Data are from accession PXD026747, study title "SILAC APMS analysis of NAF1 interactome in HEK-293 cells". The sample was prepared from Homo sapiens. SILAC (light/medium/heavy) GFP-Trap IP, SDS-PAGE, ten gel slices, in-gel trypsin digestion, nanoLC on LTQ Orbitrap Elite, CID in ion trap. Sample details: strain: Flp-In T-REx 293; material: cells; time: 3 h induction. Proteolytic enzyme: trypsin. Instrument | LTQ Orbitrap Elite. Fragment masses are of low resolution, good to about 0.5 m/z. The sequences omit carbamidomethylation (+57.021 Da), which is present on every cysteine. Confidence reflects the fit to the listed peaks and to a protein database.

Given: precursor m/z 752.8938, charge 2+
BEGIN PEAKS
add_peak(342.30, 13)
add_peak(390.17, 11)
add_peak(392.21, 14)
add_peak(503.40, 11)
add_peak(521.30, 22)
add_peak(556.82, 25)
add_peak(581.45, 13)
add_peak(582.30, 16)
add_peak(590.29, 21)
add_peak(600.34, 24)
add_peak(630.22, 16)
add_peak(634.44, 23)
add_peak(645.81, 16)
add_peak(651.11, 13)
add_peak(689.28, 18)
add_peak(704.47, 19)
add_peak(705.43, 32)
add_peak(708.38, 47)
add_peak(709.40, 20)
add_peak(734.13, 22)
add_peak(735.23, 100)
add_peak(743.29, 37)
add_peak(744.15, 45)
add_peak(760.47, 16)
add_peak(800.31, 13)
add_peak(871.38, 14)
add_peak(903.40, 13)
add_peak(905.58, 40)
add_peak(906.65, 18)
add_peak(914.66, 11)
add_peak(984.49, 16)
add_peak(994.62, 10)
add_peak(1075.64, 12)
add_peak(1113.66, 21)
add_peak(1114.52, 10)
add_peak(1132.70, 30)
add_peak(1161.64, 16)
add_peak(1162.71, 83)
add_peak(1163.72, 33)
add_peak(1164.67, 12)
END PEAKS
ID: DAGEGGLSLAIEGPSK(+4) (fairly confident)
Modified residues: a SILAC label on K16
Formula: C63H101[2H]4N17O25
Calculated mass: 1503.7719 Da
Precursor error: +0.8 ppm
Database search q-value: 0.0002
From protein: Filamin-A (FLNA, P21333)
Protein positions: 1892-1907
Protein's organism: Homo sapiens
Identified fragments:
y4+ 392.21
y5-H2O+ 503.40
y5+ 521.30
b7-H2O+ 582.30
b7+ 600.34
y6+ 634.44
y7+ 705.43
precursor-H2O++ 744.15
b9+ 800.31
b10+ 871.38
y9+ 905.58
y9+ isotope 906.65
b11+ 984.49
y11+ 1075.64
b12+ 1113.66
b12+ isotope 1114.52
y12+ 1132.70